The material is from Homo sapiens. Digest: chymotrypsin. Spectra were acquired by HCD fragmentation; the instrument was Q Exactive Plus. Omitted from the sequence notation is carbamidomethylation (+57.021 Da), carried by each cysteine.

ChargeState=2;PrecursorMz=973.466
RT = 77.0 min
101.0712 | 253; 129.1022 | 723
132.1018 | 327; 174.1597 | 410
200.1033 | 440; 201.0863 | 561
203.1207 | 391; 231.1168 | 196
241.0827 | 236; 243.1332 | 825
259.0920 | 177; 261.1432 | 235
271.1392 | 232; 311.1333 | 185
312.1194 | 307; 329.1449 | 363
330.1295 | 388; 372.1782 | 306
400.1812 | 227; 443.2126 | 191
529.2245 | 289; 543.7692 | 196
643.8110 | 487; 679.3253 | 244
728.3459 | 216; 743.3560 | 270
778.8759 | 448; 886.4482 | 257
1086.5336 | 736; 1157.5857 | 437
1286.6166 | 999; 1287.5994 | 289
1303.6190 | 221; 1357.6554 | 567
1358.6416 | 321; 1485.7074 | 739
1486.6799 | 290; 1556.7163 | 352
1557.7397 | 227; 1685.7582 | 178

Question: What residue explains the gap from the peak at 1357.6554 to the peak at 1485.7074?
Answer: A gap of 128.0520 fits glutamine (Q), residue mass 128.0586.

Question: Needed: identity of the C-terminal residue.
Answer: L/I, that is, leucine or isoleucine.

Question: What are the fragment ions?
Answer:
- 1286.6166: b12
- 243.1332: y2-H2O
- 1485.7074: b14
- 1086.5336: b10
- 1357.6554: b13
- 201.0863: int AE
- 643.8110: b12++
- 778.8759: b15++
- 200.1033: int AQ
- 1157.5857: b11
- 203.1207: a2
- 330.1295: int EAE
- 329.1449: int EAQ
- 132.1018: y1
- 312.1194: int EAE-H2O
- 372.1782: y3-H2O
- 743.3560: b14++
- 886.4482: b8
- 101.0712: Q immonium
- 679.3253: b13++
- 241.0827: int EE-H2O
- 261.1432: y2
- 271.1392: int AQA
- 400.1812: int AEAQ
- 1303.6190: y12
- 728.3459: y14-H2O++
- 231.1168: b2
- 543.7692: b10++
- 443.2126: y4-H2O
- 311.1333: int EAQ-H2O
- 1685.7582: b16
- 259.0920: int EE

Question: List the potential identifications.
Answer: MVQNGLSRAEAEAQAEEL
ID confidence: high

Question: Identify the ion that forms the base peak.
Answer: The peak at m/z 1286.6166 belongs to b12, i.e. the first 12 residues (MVQNGLSRAEAE), charge 1+.

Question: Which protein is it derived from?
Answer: Pyruvate carboxylase, mitochondrial (PC, P11498), residues 921 to 938.